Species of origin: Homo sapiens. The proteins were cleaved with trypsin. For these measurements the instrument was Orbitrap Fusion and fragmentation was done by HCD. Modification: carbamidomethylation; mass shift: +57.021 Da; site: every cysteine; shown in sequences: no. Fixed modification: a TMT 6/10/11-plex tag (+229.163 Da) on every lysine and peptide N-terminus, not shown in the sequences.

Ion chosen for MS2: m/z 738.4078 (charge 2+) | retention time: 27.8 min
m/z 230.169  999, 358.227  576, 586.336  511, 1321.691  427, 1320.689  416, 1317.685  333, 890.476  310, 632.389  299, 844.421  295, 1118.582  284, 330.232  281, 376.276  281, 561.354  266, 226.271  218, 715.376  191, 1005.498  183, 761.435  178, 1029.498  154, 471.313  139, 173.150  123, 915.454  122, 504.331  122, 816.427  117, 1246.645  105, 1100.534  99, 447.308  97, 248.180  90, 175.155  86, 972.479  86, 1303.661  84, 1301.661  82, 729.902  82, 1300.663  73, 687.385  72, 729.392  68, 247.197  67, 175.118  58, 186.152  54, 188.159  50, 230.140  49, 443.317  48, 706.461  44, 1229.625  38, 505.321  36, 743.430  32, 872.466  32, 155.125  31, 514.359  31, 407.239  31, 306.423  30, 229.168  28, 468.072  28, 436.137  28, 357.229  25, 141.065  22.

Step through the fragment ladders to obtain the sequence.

With a charge of 2+, the precursor at m/z 738.4078 amounts to 1474.801 Da as a neutral molecule.

The y series is read from the C-terminus and starts from water plus a proton (19.018):
y1 376.276: +357.258 = K(+229.16)
y2 447.308: +71.032 = A
y3 504.331: +57.023 = G
y4 561.354: +57.023 = G
y5 632.389: +71.035 = A
y6 761.435: +129.046 = E
y7 890.476: +129.041 = E
y8 1005.498: +115.022 = D
y9 1118.582: +113.084 = L/I
Spacing between the final y ion and MH+: 357.23 = Q with the terminal +229.16

b series, read from the N-terminus, beginning at a proton (1.007):
b1 358.227: +357.220 = Q with the terminal +229.16
b2 471.313: +113.086 = L/I
b3 586.336: +115.023 = D
b4 715.376: +129.040 = E
b5 844.421: +129.045 = E
b6 915.454: +71.033 = A
b7 972.479: +57.025 = G
b8 1029.498: +57.019 = G
b9 1100.534: +71.036 = A
Step from the last b ion to MH+ less water: 357.26 = K(+229.16)

The matching peptide is QLDEEAGGAK; 1474.803 Da is its calculated mass. The ladders do not distinguish L from I.

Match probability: 99%
Peak annotations: 230.17 -> intact tag; 330.23 -> a1; 358.23 -> b1; 376.28 -> y1; 443.32 -> a2; 447.31 -> y2; 471.31 -> b2; 504.33 -> y3; 561.35 -> y4; 586.34 -> b3; 632.39 -> y5; 687.39 -> a4; 715.38 -> b4; 729.39 -> parent-H2O²⁺; 761.44 -> y6; 816.43 -> a5; 844.42 -> b5; 872.47 -> y7-H2O; 890.48 -> y7; 915.45 -> b6; 972.48 -> b7; 1005.50 -> y8; 1029.50 -> b8; 1100.53 -> b9; 1118.58 -> y9